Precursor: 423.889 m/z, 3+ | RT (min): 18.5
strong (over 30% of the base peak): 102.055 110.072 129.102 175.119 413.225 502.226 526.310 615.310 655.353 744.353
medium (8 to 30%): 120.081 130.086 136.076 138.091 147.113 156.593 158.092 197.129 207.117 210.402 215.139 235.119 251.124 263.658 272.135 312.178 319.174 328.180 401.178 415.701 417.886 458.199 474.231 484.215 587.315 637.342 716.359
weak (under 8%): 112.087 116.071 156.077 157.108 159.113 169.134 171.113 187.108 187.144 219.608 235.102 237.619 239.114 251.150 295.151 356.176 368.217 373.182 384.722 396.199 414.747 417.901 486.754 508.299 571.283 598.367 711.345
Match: RDETIELTHR (confident)
Modified residues: none; Monoisotopic mass: 1268.6473 Da; Observed mass: 1268.645 Da
Fragment assignments: imm(E) = 102.055 | imm(H) = 110.072 | imm(R-NH3) = 112.087 | y_2(2+) = 156.593 | y_1-H2O = 157.108 | y_1-NH3 = 158.092 | y_1 = 175.119 | int TI-CO = 187.144 | int TI-H2O = 197.129 | y_3(2+) = 207.117 | int TI = 215.139 | int TH = 239.114 | y_4(2+) = 263.658 | b_2 = 272.135 | y_2-NH3 = 295.151 | y_2 = 312.178 | y_5-H2O(2+) = 319.174 | y_5(2+) = 328.180 | a_3 = 373.182 | y_6(2+) = 384.722 | y_3-NH3 = 396.199 | b_3 = 401.178 | y_3 = 413.225 | precursor-H2O(3+) = 417.886 | a_4 = 474.231 | b_4-H2O = 484.215 | b_4 = 502.226 | y_4-H2O = 508.299 | y_4 = 526.310 | a_5 = 587.315 | b_5 = 615.310 | y_5-H2O = 637.342 | y_5 = 655.353 | a_6 = 716.359 | b_6 = 744.353

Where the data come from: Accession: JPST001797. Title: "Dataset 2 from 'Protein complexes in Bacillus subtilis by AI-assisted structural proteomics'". The specimen is from Bacillus subtilis subsp. subtilis str. 168. Whole-cell crosslinking mass spectrometry maps protein-protein interactions in Bacillus subtilis. Cells were crosslinked in suspension with the cleavable crosslinker DSSO, lysed, and this dataset covers the cell debris (insoluble) proteome, digested, enriched and fractionated by strong cation exchange and peptide size exclusion chromatography. Interactions were used to validate AlphaFold-Multimer structural models. The sample: strain: 168; material: cell debris (insoluble fraction); treatment: in-cell crosslinking with DSSO; fraction: SCX 14. The proteins underwent trypsin digestion. The peptides were measured on Q Exactive HF.